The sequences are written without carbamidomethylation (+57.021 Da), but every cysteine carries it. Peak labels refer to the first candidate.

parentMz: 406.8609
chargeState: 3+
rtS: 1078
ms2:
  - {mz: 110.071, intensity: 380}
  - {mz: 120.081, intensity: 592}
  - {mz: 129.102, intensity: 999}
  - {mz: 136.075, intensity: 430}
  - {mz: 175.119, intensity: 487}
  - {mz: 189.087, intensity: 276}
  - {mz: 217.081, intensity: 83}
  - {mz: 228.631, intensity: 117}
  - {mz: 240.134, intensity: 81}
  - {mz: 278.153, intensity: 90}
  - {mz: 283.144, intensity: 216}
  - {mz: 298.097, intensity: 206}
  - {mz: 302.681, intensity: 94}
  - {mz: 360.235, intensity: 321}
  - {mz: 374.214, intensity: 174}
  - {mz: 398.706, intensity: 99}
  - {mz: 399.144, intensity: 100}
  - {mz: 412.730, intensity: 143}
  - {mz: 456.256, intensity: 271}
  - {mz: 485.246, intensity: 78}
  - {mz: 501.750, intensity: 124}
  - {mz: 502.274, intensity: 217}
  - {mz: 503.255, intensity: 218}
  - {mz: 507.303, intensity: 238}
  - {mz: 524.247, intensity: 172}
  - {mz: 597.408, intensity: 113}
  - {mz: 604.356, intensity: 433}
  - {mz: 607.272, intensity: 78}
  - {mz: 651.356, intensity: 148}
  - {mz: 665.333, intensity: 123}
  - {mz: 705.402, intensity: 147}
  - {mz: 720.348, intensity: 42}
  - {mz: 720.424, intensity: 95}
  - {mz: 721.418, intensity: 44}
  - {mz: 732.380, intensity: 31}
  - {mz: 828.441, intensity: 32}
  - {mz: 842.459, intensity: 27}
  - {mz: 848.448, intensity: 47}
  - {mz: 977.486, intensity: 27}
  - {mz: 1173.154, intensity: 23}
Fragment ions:
110.071,imm H
120.081,imm F
175.119,y1
189.087,a2
217.081,b2
298.097,internal CH
302.681,y5++
360.235,y3
399.144,internal TCH
412.730,y7-H2O++
501.750,y8++
507.303,y4
604.356,y5
705.402,y6
842.459,y7
Assignment: DTCHTPFGKR (prob. 99%)
Modified residues: only the fixed ones | Elemental formula: C51H79N17O16S | Error: -0.2 ppm | Intensity explained: 48% | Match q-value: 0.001 | From protein: DNA mismatch repair protein Msh6 (MSH6, P52701) | Position in protein: 763-772 | Protein's organism: Homo sapiens | Neutral mass: 1217.561 Da | Specificity: one end was not made by the enzyme

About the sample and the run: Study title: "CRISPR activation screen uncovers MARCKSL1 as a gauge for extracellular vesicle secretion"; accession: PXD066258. Organism(s): Homo sapiens. The peptides come from proteins digested with trypsin. Fragmentation was done with HCD.